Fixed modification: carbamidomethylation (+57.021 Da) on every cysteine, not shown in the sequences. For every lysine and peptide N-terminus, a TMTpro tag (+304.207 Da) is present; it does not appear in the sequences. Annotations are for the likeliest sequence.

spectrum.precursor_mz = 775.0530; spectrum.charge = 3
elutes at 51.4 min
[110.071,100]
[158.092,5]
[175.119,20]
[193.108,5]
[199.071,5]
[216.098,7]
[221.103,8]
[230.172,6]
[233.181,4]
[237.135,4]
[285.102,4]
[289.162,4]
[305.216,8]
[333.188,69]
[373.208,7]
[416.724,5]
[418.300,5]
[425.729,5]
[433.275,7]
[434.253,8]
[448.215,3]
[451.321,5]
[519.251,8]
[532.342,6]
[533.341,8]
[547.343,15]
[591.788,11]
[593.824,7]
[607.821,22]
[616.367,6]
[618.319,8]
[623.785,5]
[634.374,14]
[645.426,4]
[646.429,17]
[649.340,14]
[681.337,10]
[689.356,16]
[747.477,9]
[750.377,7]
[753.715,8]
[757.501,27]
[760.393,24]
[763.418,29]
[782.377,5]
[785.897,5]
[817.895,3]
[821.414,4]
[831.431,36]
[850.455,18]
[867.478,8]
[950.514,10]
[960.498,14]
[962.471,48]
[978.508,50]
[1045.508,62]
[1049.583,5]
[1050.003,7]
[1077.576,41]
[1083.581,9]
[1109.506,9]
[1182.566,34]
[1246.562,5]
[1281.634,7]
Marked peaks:
* 175.119 = y1+ +R
* 333.188 = y3+ +GT
* 448.215 = y4+ +D
* 519.251 = y5+ +A
* 618.319 = y6+ +V
* 689.356 = y7+ +A
* 760.393 = y8+ +A
* 831.431 = y9+ +A
* 962.471 = y10+ +M
* 1109.506 = y11+ +M[Oxidation]
* 1246.562 = y12+ +H
* 623.785 = y12++
* 434.253 = b1+ +E
* 547.343 = b2+ +L
* 634.374 = b3+ +S
* 763.418 = b4+ +E
* 850.455 = b5+ +S
* 978.508 = b6+ +Q
* 1077.576 = b7+ +V
* 607.821 = b8++ +H
* 681.337 = b9++ +M[Oxidation]
* 782.377 = b11++ +MA
* 817.895 = b12++ +A
* 158.092 = y1-NH3+
* 216.098 = y4-NH3++
* 1045.508 = y11-CH4SO+
* 1182.566 = y12-CH4SO+
* 591.788 = y12-CH4SO++
* 1281.634 = y13-CH4SO+
* 616.367 = b3-H2O+
* 960.498 = b6-H2O+
* 950.514 = a6+
* 1049.583 = a7+
* 753.715 = precursor-CH4SO+++
* 237.135 = int VH
* 285.102 = int HM[Oxidation]
* 110.071 = immonium H
* 305.216 = cleaved tag
Peptide: ELSESQVHM[Oxidation]MAAAVADGTR (secure, 99%)
Theoretical neutral mass: 2322.1269 Da | Error: +4.4 ppm | Matched intensity: 79% | Bond coverage: 17 of 18 | Protein match: A-kinase anchor protein 12 (AKAP12, Q02952) | Position in protein: 883-901 | Precursor neutral mass: 2322.137 Da | Order not shown by the fragments: G17-T18

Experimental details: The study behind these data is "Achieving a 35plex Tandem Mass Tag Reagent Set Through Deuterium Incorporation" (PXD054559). Sample source (organism): Homo sapiens. Sample details: material: cells. Peptides were generated by digestion with trypsin. Fragmented using HCD.